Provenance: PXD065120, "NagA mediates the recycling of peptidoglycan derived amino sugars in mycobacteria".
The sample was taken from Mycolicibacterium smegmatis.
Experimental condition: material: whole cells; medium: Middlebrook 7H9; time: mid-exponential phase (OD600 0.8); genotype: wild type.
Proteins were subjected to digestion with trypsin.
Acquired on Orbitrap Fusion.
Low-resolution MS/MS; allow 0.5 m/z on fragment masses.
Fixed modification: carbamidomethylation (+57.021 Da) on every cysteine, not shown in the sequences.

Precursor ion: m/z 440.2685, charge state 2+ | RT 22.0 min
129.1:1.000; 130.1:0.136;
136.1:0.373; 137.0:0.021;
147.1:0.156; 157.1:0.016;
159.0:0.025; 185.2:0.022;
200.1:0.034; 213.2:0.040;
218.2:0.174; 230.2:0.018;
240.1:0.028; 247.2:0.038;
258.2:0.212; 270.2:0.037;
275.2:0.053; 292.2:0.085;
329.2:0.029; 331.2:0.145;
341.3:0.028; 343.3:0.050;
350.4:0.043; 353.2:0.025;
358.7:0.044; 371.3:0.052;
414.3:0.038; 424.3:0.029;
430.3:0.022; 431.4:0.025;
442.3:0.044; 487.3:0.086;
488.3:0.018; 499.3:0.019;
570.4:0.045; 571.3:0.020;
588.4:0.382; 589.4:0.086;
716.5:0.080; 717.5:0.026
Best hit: YKTGVLAK
Posterior probability: 99%
Could also be: n/a
PTMs: none | Molecular formula: C41H70N10O11 | Monoisotopic mass: 878.5226 Da | Share of listed intensity explained: 64% | Bond coverage: 7 of 7 | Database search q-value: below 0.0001 | From protein: Dihydroxy-acid dehydratase (ilvD, I7FCR6) | Neutral mass: 878.522 Da | Stretches of unproven order: none
Matched peaks:
- y1, 147.1
- y2, 218.2
- y3, 331.2
- y4, 430.3
- y5, 487.3
- y6, 588.4
- y7, 716.5
- b2, 292.2
- y1-18, 129.1
- y2-18, 200.1
- y6-18, 570.4
- b2-17, 275.2
- precursor-18^2+, 431.4
- y5 isotope, 488.3
- y6 isotope, 589.4
- y7 isotope, 717.5